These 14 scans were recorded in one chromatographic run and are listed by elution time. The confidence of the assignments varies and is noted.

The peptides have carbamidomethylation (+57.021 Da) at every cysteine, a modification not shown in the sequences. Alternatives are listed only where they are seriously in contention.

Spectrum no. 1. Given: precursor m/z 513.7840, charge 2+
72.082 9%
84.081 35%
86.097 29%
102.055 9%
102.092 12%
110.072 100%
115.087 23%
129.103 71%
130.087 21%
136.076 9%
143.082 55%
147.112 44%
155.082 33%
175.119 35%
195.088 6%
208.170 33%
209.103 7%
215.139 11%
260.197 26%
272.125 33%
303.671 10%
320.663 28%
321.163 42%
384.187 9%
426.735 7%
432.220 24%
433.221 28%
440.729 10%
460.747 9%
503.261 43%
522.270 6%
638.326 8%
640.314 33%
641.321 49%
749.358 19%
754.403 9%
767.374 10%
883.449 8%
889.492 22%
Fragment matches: Imm-K-17 (84.08), Imm-L/I (86.10), Imm-E (102.06), Imm-H (110.07), y1-18 (129.10), y1-17 (130.09), y1 (147.11), b2 (195.09), y2 (260.20), b7^2 (384.19), b8-17^2 (432.22), b8^2 (440.73), b6 (638.33), b7-18 (749.36), b7 (767.37), y8 (889.49)
Match: HGDSLKEIK, probability 0.80

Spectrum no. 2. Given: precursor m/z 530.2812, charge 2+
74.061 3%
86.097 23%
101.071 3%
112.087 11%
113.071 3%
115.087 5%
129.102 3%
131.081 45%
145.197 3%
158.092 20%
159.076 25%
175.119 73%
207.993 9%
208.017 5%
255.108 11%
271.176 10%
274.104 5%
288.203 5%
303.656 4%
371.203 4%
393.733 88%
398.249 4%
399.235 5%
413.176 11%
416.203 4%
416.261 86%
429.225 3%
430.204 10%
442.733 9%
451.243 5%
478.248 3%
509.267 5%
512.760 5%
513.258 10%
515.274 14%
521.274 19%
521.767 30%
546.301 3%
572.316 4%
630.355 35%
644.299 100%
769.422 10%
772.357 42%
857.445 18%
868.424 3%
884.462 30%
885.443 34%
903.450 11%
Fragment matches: -
Match: unidentified

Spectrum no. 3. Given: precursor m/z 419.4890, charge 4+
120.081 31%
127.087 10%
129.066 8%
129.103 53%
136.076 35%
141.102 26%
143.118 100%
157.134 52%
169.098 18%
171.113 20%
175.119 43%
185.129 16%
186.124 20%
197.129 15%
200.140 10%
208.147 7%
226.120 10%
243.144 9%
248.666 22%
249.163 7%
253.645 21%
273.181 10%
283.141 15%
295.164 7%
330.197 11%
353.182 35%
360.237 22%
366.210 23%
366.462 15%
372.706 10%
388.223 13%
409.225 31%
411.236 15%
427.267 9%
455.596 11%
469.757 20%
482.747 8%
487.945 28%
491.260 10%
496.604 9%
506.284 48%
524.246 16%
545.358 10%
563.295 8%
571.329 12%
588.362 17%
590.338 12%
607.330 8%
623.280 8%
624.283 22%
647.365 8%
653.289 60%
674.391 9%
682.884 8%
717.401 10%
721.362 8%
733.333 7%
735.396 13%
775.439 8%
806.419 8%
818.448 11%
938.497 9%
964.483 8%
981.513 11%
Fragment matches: a2 (157.13), y1 (175.12), b2 (185.13), y4^2 (253.65), y5-18^2 (295.16), y4 (506.28), y5 (607.33), y7 (735.40)
Match: ALAIDAKTRGATPHPR, probability 0.85
Mass error: -3.4 ppm; Protein match: phospholipase D (WK57_33655, A0AA40R691); Protein positions: 544-559

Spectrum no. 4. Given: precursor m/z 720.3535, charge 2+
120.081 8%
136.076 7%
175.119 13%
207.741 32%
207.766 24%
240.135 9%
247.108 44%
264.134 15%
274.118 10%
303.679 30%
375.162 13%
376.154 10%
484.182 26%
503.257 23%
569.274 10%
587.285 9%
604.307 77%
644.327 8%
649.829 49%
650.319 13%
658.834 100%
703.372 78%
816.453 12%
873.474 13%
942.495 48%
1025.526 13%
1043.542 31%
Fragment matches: -
Match: no peptide assigned

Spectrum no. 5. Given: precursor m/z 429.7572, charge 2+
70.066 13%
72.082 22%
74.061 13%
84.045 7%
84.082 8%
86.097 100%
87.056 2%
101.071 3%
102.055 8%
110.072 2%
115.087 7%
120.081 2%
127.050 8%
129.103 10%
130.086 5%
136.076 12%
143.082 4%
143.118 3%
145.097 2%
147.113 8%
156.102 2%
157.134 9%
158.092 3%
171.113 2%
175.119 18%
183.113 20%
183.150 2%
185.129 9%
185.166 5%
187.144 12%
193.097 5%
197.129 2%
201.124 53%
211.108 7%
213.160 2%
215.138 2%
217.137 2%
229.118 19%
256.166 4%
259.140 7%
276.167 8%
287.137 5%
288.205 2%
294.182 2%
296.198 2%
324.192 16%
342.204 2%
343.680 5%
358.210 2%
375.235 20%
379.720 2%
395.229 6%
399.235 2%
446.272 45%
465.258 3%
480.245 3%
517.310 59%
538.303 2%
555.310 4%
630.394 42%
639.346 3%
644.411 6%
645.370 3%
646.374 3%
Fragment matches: Imm-V (72.08), Imm-T (74.06), Imm-E-18 (84.05), Imm-L/I (86.10), a1 (102.06), int AA-28 (115.09), int AA (143.08), int AV-28 (143.12), int LA-28 (157.13), y1-17 (158.09), int AV (171.11), y1 (175.12), int LA (185.13), int VL-28 (185.17), a2 (201.12), b2-18 (211.11), int VL (213.16), b2 (229.12), int LAA (256.17), y2-17 (259.14), y2 (276.17), b3-18 (324.19), b3 (342.20), y3-17 (358.21), y3 (375.24), b4-18 (395.23), y4 (446.27), y5 (517.31), y6 (630.39)
Match: EVLAAVTR, probability 0.95
Mass error: +3.2 ppm; Protein match: hydroxymethylglutaryl-CoA lyase (BW685_24495, A0A1R1J6L7); Protein positions: 190-197

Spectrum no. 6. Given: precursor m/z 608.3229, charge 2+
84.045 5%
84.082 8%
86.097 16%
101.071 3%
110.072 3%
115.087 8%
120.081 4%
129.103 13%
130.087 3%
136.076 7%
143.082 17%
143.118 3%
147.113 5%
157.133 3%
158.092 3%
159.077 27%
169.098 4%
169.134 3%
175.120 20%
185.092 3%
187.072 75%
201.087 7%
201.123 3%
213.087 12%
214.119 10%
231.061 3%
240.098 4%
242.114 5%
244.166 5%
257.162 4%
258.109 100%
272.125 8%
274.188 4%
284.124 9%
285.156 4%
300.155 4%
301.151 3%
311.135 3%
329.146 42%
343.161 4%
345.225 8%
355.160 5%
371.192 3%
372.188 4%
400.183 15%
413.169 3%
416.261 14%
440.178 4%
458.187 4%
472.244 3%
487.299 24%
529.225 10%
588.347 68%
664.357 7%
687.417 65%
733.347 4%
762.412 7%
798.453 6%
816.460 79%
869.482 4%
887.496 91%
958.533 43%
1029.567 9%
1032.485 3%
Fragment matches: Imm-E-18 (84.05), Imm-L/I (86.10), a1 (101.07), y1-17 (158.09), y1 (175.12), b2-18 (240.10), b2 (258.11), a3 (301.15), b3-18 (311.14), b3 (329.15), y3 (416.26), b4-18 (440.18), b4 (458.19), y4 (487.30), y8-18 (869.48), y8 (887.50), y9 (958.53)
Match: QEAESLAAQIR, probability 0.85
Mass error: +4.7 ppm

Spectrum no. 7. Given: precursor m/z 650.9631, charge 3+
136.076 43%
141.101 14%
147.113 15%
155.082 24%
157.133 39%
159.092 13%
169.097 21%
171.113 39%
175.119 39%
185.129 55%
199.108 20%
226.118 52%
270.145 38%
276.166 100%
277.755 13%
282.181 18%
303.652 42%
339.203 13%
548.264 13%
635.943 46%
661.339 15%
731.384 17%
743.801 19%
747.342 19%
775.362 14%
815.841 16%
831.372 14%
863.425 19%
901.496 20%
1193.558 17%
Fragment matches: -
Match: not identified

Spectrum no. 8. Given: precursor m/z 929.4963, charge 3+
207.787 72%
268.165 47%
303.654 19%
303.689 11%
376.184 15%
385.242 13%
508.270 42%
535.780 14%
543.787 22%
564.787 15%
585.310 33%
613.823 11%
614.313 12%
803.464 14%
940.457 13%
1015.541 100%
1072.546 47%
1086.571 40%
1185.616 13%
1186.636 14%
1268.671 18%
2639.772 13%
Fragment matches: -
Match: none found

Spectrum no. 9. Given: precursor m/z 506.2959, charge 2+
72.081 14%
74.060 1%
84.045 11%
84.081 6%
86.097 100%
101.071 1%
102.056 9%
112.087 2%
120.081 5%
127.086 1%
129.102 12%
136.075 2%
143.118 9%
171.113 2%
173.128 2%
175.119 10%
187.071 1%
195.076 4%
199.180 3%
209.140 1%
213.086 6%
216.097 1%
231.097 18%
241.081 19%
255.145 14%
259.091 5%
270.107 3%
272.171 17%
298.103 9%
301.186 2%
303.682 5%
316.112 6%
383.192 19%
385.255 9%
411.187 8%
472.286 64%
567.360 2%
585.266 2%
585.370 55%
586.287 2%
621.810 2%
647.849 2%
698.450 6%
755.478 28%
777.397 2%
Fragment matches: -
Match: none found

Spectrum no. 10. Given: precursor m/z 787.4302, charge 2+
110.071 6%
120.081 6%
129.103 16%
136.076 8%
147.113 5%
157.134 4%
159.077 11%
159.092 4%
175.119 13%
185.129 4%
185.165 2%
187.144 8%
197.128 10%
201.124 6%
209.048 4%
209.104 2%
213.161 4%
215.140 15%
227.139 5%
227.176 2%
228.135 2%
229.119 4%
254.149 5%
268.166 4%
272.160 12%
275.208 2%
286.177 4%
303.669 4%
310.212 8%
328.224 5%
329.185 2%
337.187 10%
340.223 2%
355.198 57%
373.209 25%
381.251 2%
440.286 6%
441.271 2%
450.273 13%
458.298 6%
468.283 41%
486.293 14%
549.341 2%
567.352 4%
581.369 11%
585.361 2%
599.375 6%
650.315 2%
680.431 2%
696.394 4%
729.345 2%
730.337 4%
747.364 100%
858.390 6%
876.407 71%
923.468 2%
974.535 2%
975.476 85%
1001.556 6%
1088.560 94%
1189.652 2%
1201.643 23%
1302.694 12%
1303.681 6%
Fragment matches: -
Match: no peptide assigned

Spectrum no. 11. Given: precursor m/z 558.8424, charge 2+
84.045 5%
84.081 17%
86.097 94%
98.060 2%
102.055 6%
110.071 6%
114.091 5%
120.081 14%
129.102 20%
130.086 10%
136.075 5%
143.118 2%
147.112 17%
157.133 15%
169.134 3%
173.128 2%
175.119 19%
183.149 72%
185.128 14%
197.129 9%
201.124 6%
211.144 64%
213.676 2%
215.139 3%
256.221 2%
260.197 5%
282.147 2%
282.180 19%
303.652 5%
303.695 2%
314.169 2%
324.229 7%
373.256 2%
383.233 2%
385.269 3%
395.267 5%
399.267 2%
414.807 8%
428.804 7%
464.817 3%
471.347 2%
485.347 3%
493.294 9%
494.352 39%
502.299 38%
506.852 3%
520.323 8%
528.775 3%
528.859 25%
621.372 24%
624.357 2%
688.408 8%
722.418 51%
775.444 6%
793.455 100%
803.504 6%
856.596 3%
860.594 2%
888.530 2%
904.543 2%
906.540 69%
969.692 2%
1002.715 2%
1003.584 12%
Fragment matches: -
Match: no peptide assigned

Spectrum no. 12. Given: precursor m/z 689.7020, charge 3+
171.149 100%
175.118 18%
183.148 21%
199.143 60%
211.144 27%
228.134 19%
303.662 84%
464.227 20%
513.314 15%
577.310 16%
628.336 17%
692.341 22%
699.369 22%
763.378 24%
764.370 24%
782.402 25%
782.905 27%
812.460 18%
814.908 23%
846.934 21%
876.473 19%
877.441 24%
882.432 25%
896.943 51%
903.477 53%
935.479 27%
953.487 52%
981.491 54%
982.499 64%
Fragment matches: -
Match: not identified

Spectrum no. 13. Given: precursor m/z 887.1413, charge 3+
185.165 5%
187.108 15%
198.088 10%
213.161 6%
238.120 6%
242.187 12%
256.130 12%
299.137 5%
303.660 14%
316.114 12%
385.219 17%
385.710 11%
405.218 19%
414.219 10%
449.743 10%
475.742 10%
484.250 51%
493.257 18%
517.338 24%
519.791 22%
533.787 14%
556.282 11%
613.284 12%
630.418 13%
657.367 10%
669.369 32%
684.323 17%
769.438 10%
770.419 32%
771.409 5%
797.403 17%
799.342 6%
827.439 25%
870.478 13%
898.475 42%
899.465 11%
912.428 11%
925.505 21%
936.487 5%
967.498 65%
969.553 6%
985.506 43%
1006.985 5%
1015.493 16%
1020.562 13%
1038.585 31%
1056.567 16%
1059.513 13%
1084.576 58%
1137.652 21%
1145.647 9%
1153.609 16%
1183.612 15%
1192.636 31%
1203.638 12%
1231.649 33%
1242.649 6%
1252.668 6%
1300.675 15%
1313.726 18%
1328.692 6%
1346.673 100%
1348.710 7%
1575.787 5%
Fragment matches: -
Match: not identified

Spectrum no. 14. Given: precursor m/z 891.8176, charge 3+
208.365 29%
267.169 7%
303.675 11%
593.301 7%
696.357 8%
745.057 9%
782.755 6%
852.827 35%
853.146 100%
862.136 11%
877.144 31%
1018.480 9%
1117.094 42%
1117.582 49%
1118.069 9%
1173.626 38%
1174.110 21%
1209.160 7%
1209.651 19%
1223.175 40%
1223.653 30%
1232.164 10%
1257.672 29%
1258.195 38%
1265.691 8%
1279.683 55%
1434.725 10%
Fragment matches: -
Match: unassigned

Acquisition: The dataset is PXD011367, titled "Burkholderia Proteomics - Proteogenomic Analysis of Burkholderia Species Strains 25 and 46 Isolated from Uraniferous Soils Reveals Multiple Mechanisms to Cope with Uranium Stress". Sample species: Burkholderia sp. H5.7(2011). Two Burkholderia strains isolated from uranium-contaminated soil were grown in microcosms with or without uranyl nitrate to study how they cope with uranium stress. Cell proteomes from treated and untreated cultures at day 1, the time of maximum uranium depletion, were compared by label-free shotgun proteomics alongside genome sequencing. Sample details: strain: SRS-46; genome: SAMN08567954; material: cells; treatment: untreated (no uranium); dose: 0 µM uranium; time: 1 day; medium: 4 M medium with 0.04% yeast extract. enzyme=trypsin. Note that the instrument was Q Exactive.